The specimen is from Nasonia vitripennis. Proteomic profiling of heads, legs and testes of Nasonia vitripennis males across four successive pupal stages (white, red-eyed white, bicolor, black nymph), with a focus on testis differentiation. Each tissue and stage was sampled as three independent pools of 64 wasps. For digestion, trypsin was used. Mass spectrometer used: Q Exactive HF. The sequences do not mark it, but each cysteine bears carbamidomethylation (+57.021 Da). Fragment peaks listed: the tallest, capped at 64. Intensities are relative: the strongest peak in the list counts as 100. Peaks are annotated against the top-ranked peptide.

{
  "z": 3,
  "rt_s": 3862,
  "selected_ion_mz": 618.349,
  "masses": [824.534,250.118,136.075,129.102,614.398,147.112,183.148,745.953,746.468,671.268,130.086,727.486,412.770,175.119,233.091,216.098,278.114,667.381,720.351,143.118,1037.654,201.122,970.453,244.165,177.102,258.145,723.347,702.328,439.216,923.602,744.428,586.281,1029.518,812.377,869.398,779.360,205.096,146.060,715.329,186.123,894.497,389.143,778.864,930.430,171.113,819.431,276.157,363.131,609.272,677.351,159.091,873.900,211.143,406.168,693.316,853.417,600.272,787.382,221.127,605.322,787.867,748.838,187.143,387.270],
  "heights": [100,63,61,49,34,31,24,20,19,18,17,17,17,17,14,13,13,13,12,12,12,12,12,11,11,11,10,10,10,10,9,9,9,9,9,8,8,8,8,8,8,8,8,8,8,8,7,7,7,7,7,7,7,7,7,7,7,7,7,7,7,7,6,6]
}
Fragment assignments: 175.12 (y1), 216.10 (b2), 363.13 (b3), 387.27 (y3), 412.77 (y7 2+), 614.40 (y5), 671.27 (b6-NH3), 677.35 (b12 2+), 727.49 (y6), 745.95 (y13 2+), 824.53 (y7), 923.60 (y8), 930.43 (b8), 1029.52 (b9), 1037.65 (y9)
Best hit: NTM(+15.99)PIDKNVPINLVLR (confidence 99%)
PTMs: oxidation on M3
Elemental formula: C81H141N23O24S
Monoisotopic mass: 1852.0241 Da
Share of listed intensity explained: 32%
Cleavages seen: 10 of 15
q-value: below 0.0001
Neutral mass: 1852.025 Da
Stretches of unproven order: N1-T2, P4-K7, V14-L15